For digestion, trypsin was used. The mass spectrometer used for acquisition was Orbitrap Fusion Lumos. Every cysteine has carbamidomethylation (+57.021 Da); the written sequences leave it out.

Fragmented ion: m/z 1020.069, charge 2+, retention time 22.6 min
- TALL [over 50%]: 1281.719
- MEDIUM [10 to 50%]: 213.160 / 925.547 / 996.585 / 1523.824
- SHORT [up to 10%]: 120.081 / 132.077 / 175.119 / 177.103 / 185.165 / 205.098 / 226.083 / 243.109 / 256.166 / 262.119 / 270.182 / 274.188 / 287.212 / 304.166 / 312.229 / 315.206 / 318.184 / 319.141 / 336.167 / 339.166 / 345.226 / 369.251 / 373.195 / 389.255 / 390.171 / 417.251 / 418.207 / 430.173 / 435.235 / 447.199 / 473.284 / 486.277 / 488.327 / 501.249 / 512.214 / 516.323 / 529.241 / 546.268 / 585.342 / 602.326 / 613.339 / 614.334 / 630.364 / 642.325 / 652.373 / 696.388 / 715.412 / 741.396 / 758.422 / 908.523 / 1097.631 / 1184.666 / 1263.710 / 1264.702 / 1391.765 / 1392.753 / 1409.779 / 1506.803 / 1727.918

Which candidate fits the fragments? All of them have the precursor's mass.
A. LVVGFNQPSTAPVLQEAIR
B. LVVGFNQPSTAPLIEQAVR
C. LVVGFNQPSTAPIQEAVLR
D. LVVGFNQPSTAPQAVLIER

LVVGFNQPSTAPLIEQAVR, choice B. b and y ion matches: 15 for A, 20 for B, 16 for C and 17 for D.

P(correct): 0.99
Peaks accounted for:
120.081 immonium F
175.119 y1
177.103 GF-CO internal
185.165 a2
205.098 GF internal
213.160 b2
243.109 NQ internal
256.166 VVG internal
262.119 FN internal
274.188 y2
304.166 VGF internal
312.229 b3
319.141 GFN internal
345.226 y3
369.251 b4
418.207 VGFN internal
447.199 GFNQ internal
473.284 y4
488.327 a5
516.323 b5
602.326 y5
613.339 b6-NH3
630.364 b6
696.388 y13-H2O^2+
715.412 y6
741.396 b7-NH3
758.422 b7
908.523 y8-NH3
925.547 y8
996.585 y9
1097.631 y10
1184.666 y11
1263.710 y12-H2O
1264.702 y12-NH3
1281.719 y12
1391.765 y13-H2O
1392.753 y13-NH3
1409.779 y13
1506.803 y14-NH3
1523.824 y14
1727.918 y16